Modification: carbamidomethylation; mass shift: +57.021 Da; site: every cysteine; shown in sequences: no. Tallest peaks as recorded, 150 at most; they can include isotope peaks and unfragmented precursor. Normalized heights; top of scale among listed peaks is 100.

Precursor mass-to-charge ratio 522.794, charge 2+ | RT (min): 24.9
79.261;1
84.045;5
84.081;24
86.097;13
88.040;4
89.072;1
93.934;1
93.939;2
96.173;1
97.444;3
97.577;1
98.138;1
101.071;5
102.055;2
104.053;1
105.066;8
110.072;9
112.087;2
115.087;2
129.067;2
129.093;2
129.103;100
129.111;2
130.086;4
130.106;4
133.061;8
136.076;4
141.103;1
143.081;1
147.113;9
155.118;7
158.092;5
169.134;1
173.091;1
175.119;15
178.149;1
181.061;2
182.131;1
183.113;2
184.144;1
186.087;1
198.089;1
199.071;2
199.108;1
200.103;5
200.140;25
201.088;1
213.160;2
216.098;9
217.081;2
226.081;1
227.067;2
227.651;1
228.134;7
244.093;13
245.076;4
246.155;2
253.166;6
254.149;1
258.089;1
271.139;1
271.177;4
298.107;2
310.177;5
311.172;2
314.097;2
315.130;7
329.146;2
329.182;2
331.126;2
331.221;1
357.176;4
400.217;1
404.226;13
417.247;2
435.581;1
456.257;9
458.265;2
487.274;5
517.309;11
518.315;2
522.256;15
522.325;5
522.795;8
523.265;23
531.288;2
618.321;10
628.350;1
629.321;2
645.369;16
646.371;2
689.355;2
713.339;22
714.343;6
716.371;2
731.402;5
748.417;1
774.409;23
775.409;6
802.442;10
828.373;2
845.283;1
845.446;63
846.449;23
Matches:
  AKAEQLSAAR	99%
Calculated monoisotopic mass: 1043.5724 Da | Explained intensity: 43% | Bond coverage: 8 of 9 | Taxon: Mus musculus | Measured neutral mass: 1043.573 Da | Residues the ladder does not order: S7-A8
Labelled peaks:
845.45,y8
200.14,b2
84.08,imm. K-17
846.45,y8 iso1
774.41,y7
645.37,y6
175.12,y1
404.23,y4
86.10,imm. L/I
517.31,y5
522.80,precursor^2
775.41,y7 iso1
253.17,b3-18
487.27,y9^2
84.05,imm. E-18
158.09,y1-17
101.07,imm. Q
271.18,b3
646.37,y6 iso1
112.09,imm. R-17
102.06,imm. E
329.18,int KAE
311.17,int KAE-18
183.11,b2-17
246.16,y2
329.15,int AEQ
518.32,y5 iso1
254.15,b3-17
400.22,b4
182.13,b2-18

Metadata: Taxonomy: Mus musculus. Sample conditions: material: whole brain lysate immunoprecipitate; treatment: anti-Gαo IP, GDP; dose: 100 µM nucleotide; extract: gel plug in-gel tryptic digest. Protease: trypsin. Instrument: Q Exactive Plus; fragmentation: HCD.